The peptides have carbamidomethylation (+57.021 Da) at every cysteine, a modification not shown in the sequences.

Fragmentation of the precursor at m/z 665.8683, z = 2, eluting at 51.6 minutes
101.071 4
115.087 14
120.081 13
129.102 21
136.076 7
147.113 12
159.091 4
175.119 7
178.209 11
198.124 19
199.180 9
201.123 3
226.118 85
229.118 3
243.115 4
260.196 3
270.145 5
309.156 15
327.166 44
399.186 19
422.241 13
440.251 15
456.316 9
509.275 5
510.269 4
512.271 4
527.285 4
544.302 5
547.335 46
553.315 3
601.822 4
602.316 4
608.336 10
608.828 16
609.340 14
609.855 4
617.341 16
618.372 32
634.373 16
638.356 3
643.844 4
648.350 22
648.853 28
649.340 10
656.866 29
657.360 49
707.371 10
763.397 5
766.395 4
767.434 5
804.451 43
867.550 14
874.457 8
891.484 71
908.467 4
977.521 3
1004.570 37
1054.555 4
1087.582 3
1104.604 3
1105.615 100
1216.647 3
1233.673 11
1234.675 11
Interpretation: PQTLSWAPRFK - very high
Formula: C63H95N17O15
Calculated mass: 1329.7194 Da
Precursor error: +2.0 ppm
Intensity explained: 76%
Bonds covered: 8 of 10
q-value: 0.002
Precursor neutral mass: 1329.722 Da
Peaks accounted for:
101.07  Q immonium
120.08  F immonium
129.10  y1-H2O
147.11  y1
159.09  W immonium
198.12  a2
201.12  internal-LS
226.12  b2
309.16  b3-H2O
327.17  b3
422.24  b4-H2O
440.25  b4
509.28  b5-H2O
527.29  b5
544.30  y9-H2O++
547.34  y4
553.32  y9++
608.34  y10-H2O++
608.83  y10-NH3++
609.34  y10-NH3++ 13C
617.34  y10++
618.37  y5
656.87  precursor-H2O++
657.36  precursor-NH3++
766.40  b7-H2O
804.45  y6
874.46  y7-NH3
891.48  y7
1004.57  y8
1105.62  y9
1216.65  y10-NH3
1233.67  y10
1234.68  y10 13C

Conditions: Conditions of this sample: run type: standard; material: synthetic tryptic peptide pool. The instrument in this experiment was Orbitrap Fusion ETD; ions were fragmented by HCD. The peptides are synthetic standards.